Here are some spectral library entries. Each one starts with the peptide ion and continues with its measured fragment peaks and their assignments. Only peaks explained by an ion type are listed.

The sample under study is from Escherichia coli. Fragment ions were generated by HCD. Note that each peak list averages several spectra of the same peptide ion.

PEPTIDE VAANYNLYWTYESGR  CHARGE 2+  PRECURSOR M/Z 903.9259
[136.0755,100] <immonium Y>
[143.0813,14] <int AA>
[143.1178,48] <a2>
[158.0923,28] <y1-17>
[159.0916,20] <immonium W>
[171.1127,73] <b2>
[175.1189,62] <y1>
[186.0869,27] <int AN>
[200.1394,11] <int NL-28>
[228.1341,21] <int NL>
[232.1402,13] <y2>
[237.1231,14] <int TY-28>
[242.1497,23] <b3>
[257.1241,20] <int AAN>
[265.1179,31] <int TY>
[293.1131,16] <int YE>
[302.1439,12] <y3-17>
[319.1721,46] <y3>
[349.1508,12] <int ANY>
[356.1930,11] <b4>
[420.1881,11] <int AANY>
[448.2159,20] <y4>
[611.2780,28] <y5>
[712.3250,53] <y6>
[898.4037,80] <y7>
[1061.4678,90] <y8>
[1174.5522,36] <y9>
[1288.5953,52] <y10>
[1451.6598,23] <y11>
[1565.6998,12] <y12>
How sure: 0.99

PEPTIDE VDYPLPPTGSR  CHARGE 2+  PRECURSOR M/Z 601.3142
[86.0970,43] <immonium L/I>
[131.0815,8] <int TG-28>
[136.0755,87] <immonium Y>
[159.0763,7] <int TG>
[175.1187,11] <y1>
[187.1075,8] <a2>
[215.1023,18] <b2>
[233.1284,5] <int YP-28>
[261.1230,9] <int YP>
[307.6659,62] <y6^2+>
[374.2069,5] <int YPL>
[376.1499,3] <int DYP>
[378.1653,6] <b3>
[412.7343,6] <y8^2+>
[475.2178,7] <b4>
[494.2663,7] <y9^2+>
[517.2720,12] <y5>
[597.2992,5] <y6-17>
[614.3247,100] <y6>
[727.4088,14] <y7>
[824.4610,62] <y8>
[987.5314,6] <y9>
[1102.5486,3] <y10>
How sure: 0.99